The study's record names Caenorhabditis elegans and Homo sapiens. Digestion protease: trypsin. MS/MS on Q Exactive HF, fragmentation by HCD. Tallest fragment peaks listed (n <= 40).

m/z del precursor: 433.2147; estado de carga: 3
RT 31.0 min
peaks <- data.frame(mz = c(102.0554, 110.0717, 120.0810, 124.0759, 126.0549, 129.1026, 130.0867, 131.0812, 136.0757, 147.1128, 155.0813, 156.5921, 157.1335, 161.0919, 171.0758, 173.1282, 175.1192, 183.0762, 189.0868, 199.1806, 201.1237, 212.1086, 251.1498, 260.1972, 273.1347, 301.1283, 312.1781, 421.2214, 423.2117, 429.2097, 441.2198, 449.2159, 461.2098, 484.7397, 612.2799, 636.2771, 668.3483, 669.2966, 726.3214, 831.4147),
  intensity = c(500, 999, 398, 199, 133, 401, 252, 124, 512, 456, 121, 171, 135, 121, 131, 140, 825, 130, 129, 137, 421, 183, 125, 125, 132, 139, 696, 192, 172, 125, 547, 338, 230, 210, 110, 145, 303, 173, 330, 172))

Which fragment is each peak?
y1 +R = 175.1192 | y2 +H = 312.1781 | y2++ = 156.5921 | y3 +E = 441.2198 | y6 +GGI = 668.3483 | y7 +Y = 831.4147 | y8++ +H = 484.7397 | b8++ = 429.2097 | y3-H2O = 423.2117 | y3-H2O++ = 212.1086 | b4-H2O = 449.2159 | b5-H2O = 612.2799 | b6-H2O = 669.2966 | b7-H2O = 726.3214 | a1 = 102.0554 | a2 = 189.0868 | internal SI-CO = 173.1282 | internal SI = 201.1237 | internal IH = 251.1498 | internal HY-CO = 273.1347 | internal HY = 301.1283 | Imm-H = 110.0717 | Imm-Y = 136.0757

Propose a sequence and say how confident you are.
  ESIHYGGIEHR 99%

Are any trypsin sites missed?
There are none.